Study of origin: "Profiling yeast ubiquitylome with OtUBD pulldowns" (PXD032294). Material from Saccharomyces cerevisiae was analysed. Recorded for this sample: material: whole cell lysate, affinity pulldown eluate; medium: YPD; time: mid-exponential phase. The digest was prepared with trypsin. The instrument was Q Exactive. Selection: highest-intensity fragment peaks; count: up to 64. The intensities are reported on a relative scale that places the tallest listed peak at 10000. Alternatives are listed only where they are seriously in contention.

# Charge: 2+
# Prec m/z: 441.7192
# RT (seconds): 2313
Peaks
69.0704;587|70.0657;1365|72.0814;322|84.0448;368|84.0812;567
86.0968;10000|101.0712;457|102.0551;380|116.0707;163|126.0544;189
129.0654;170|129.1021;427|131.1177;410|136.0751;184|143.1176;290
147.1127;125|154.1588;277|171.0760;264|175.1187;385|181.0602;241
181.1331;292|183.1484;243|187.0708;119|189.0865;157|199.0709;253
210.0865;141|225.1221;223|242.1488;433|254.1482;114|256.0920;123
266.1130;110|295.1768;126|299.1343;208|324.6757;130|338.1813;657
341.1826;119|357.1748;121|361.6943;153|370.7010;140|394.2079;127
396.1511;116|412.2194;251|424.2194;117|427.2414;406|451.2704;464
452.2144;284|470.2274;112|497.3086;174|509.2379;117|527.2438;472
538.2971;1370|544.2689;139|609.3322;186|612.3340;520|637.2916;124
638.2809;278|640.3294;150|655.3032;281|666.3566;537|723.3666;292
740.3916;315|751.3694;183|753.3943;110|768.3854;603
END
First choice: ESGASLYR
Conf.: 99%
Not ruled out: n/a
Molecular formula: C37H59N11O14; Error: -0.5 ppm; Explained intensity: 57%; Bonds covered: 7 of 7; Organism: Saccharomyces cerevisiae; Residues the ladder does not order: none
What each peak is: y1+ +R (175.1187), y2+ +Y (338.1813), y3+ +L (451.2704), y4+ +S (538.2971), y5+ +A (609.3322), y6+ +G (666.3566), y7+ +S (753.3943), y6-H2O++ (324.6757), b2-H2O+ (199.0709), b3-H2O+ (256.0920), b6-H2O+ (527.2438), a1+ (102.0551), a2+ (189.0865), int(GA-CO) (101.0712), int(GA) (129.0654), imm. E-H2O (84.0448), imm. L/I (86.0968), imm. Y (136.0751)